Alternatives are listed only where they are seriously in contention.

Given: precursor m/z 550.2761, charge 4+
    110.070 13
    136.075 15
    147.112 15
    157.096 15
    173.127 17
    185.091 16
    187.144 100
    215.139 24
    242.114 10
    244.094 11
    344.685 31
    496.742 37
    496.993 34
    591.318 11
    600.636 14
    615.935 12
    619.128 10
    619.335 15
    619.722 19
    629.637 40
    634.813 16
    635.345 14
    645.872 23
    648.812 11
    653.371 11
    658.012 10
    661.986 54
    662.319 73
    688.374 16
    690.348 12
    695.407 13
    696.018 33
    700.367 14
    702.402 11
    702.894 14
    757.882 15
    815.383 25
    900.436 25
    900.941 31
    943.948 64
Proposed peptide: TLPSGLDDYPRASHPSVTER
Estimated probability: 0.90
Modifications: none
Elemental formula: C94H148N28O33
Precursor error: -0.5 ppm
Share of listed intensity explained: 74%
Bonds covered: 8 of 19
Taxon: Homo sapiens
Residues whose order the peaks leave open: T1-L2, G5-L6, Y9-H14, S16-R20
Fragment assignments:
591.318 → y5
688.374 → y6
344.685 → y6^2
700.367 → y12^2
757.882 → y13^2
815.383 → y14^2
900.436 → y16^2
600.636 → y16^3
943.948 → y17^2
629.637 → y17^3
661.986 → y18^3
496.742 → y18^4
215.139 → b2
634.813 → b12-H2O^2
187.144 → a2
157.096 → int. PS-CO
185.091 → int. PS
242.114 → int. PSG
110.070 → immonium H
136.075 → immonium Y
496.993 → y18^4 13C
662.319 → y18^3 13C
900.941 → y16^2 13C

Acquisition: Sample from Homo sapiens. Protein cleavage by trypsin. Dissociation method: HCD.